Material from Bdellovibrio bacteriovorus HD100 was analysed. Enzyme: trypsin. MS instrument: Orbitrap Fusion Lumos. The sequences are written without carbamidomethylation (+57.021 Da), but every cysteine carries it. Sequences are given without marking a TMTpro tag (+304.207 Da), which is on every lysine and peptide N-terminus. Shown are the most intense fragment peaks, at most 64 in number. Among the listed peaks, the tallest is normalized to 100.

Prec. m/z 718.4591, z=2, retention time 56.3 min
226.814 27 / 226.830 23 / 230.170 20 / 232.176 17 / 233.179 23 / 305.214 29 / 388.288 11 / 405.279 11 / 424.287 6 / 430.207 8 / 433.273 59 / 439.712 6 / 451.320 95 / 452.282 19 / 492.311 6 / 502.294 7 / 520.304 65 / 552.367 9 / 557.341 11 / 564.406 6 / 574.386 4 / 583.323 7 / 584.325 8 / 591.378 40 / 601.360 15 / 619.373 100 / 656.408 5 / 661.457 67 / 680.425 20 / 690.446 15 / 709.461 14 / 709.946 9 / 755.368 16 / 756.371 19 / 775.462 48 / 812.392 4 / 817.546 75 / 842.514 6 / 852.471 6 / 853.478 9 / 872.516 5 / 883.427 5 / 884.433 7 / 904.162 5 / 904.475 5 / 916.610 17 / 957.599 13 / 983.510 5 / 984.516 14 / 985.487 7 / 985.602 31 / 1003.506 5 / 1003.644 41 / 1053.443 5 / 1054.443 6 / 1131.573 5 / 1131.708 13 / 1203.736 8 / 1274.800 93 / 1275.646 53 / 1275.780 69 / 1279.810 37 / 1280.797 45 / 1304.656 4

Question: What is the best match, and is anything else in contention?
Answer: QSVVGPIK (prob. 99%)

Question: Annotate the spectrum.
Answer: 451.32 -> y1; 564.41 -> y2; 661.46 -> y3; 817.55 -> y5; 916.61 -> y6; 1003.64 -> y7; 433.27 -> b1; 520.30 -> b2; 619.37 -> b3; 775.46 -> b5; 872.52 -> b6; 985.60 -> b7; 502.29 -> b2-H2O; 601.36 -> b3-H2O; 405.28 -> a1; 492.31 -> a2; 591.38 -> a3; 957.60 -> a7; 709.46 -> precursor-H2O++; 709.95 -> precursor-NH3++; 305.21 -> tag ion
Probable co-eluting peptide: FMGDGATK/2 at m/z 717.89, with 552.37 -> y2; 583.32 -> b2; 680.43 -> y4; 755.37 -> b4; 812.39 -> b5; 852.47 -> y6; 883.43 -> b6; 983.51 -> y7